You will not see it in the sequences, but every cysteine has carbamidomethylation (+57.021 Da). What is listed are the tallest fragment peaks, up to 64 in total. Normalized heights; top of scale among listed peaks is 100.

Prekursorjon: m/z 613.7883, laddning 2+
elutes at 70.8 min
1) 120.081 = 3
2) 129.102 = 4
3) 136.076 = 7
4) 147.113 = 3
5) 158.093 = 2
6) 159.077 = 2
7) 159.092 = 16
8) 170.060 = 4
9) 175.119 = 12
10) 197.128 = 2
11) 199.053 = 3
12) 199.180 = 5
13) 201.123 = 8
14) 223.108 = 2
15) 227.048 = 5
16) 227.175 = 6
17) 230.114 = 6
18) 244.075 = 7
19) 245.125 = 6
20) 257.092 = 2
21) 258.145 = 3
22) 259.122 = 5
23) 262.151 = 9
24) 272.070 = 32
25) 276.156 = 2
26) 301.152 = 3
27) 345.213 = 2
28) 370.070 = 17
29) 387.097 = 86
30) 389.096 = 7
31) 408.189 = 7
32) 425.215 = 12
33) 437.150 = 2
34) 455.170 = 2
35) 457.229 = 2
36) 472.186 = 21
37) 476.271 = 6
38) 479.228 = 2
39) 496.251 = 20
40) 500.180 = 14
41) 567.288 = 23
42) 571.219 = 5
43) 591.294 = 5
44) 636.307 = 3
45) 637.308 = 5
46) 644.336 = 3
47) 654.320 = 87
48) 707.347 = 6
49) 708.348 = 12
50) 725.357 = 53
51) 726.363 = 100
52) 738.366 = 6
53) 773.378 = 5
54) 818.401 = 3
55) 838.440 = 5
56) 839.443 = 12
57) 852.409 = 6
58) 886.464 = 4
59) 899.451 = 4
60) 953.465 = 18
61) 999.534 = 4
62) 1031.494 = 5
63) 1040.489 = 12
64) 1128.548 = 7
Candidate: WSTNFDSLEK, fairly high, 90%
Modified residues: none; Chemical formula: C55H79N13O19; Monoisotopic mass: 1225.5615 Da; Precursor error: +0.4 ppm; Bonds covered: 8 of 9; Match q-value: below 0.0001
Fragment assignments:
1) 120.081 = 3 imm. F
2) 129.102 = 4 y(1)-H2O
3) 136.076 = 7 ?
4) 147.113 = 3 y(1)
5) 158.093 = 2 ?
6) 159.077 = 2 ?
7) 159.092 = 16 imm. W
8) 170.060 = 4 ?
9) 175.119 = 12 ?
10) 197.128 = 2 ?
11) 199.053 = 3 ?
12) 199.180 = 5 ?
13) 201.123 = 8 ?
14) 223.108 = 2 ?
15) 227.048 = 5 ?
16) 227.175 = 6 ?
17) 230.114 = 6 ?
18) 244.075 = 7 ?
19) 245.125 = 6 ?
20) 257.092 = 2 ?
21) 258.145 = 3 y(2)-H2O
22) 259.122 = 5 ?
23) 262.151 = 9 ?
24) 272.070 = 32 ?
25) 276.156 = 2 y(2)
26) 301.152 = 3 ?
27) 345.213 = 2 ?
28) 370.070 = 17 ?
29) 387.097 = 86 ?
30) 389.096 = 7 ?
31) 408.189 = 7 ?
32) 425.215 = 12 ?
33) 437.150 = 2 ?
34) 455.170 = 2 ?
35) 457.229 = 2 ?
36) 472.186 = 21 b(4)-NH3
37) 476.271 = 6 y(4)
38) 479.228 = 2 ?
39) 496.251 = 20 ?
40) 500.180 = 14 ?
41) 567.288 = 23 ?
42) 571.219 = 5 ?
43) 591.294 = 5 y(5)
44) 636.307 = 3 ?
45) 637.308 = 5 ?
46) 644.336 = 3 ?
47) 654.320 = 87 ?
48) 707.347 = 6 ?
49) 708.348 = 12 ?
50) 725.357 = 53 ?
51) 726.363 = 100 ?
52) 738.366 = 6 y(6)
53) 773.378 = 5 ?
54) 818.401 = 3 ?
55) 838.440 = 5 ?
56) 839.443 = 12 ?
57) 852.409 = 6 y(7)
58) 886.464 = 4 ?
59) 899.451 = 4 ?
60) 953.465 = 18 y(8)
61) 999.534 = 4 ?
62) 1031.494 = 5 ?
63) 1040.489 = 12 y(9)
64) 1128.548 = 7 ?

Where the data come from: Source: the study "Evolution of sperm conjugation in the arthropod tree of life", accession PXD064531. The sample: organism: Cuerna striata; material: spermatostyles (pooled from several males); extract: SDS-PAGE gel slice, in-gel tryptic digest; fraction: gel slice 2. Digest: trypsin. Analysis was carried out on Orbitrap Fusion Lumos.